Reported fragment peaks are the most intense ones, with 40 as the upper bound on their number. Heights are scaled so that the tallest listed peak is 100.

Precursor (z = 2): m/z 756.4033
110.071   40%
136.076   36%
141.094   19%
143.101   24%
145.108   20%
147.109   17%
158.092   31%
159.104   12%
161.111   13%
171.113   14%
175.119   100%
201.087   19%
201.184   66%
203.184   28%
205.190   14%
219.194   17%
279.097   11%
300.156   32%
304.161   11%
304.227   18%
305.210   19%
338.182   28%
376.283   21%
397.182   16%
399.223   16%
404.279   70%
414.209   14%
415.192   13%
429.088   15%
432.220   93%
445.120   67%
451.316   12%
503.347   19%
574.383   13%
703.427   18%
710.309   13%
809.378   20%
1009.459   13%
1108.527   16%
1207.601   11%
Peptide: [iTRAQ8plex]-VVAEVYDQER (prob. 99%)
Modifications: an iTRAQ 8-plex tag on the N-terminus; Calculated mass: 1510.7934 Da; Protein match: Poly(U)-binding-splicing factor PUF60 (Puf60, Q9WV25); Position in protein: 547-556; Neutral mass: 1510.792 Da
Fragment assignments:
| m/z | ion |
|---|---|
| 136.076 | Y immonium |
| 158.092 | y1-NH3 |
| 171.113 | internal-VA |
| 175.119 | y1 |
| 201.087 | internal-AE |
| 279.097 | internal-YD |
| 300.156 | internal-VAE |
| 304.161 | y2 |
| 305.210 | whole tag |
| 376.283 | a1 |
| 399.223 | internal-VAEV |
| 404.279 | b1 |
| 414.209 | y3-H2O |
| 415.192 | y3-NH3 |
| 432.220 | y3 |
| 503.347 | b2 |
| 574.383 | b3 |
| 703.427 | b4 |
| 710.309 | y5 |
| 809.378 | y6 |
| 1009.459 | y8 |
| 1108.527 | y9 |

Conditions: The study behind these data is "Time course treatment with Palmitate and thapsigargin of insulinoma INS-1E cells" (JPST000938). The sample comes from Rattus rattus. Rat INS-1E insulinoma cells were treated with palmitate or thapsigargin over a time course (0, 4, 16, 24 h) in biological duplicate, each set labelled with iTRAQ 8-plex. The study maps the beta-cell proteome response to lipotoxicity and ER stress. Sample conditions: material: INS-1E insulinoma cells; strain: INS-1E. Proteins were proteolysed with trypsin. Precursors were fragmented using HCD; instrument: LTQ Orbitrap Velos.